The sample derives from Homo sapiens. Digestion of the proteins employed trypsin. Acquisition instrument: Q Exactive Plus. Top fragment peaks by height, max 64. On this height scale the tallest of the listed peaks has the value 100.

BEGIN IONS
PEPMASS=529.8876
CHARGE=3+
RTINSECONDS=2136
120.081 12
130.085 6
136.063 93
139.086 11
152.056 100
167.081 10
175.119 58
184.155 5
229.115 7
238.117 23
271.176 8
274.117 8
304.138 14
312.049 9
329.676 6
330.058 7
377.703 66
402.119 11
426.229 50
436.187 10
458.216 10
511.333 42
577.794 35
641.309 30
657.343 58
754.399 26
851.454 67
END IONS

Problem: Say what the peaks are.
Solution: 175.119: y1, 657.343: y5, 754.399: y6, 377.703: y6^2, 851.454: y7, 426.229: y7^2, 577.794: y10-H3PO4^2, 167.081: b2-H3PO4, 238.117: b3-H3PO4, 402.119: internal-S(ph)PH, 120.081: imm F

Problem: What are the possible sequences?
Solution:
#1 S(ph)PAS(ph)PHPPPFTHR (firm, 99%)

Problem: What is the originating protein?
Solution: Cytoplasmic polyadenylation element-binding protein 4 (CPEB4, Q17RY0), residues 252 to 264.

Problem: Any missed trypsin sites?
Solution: No missed sites.

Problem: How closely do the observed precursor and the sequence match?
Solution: We calculate m/z 529.8884, so the error is -1.4 ppm.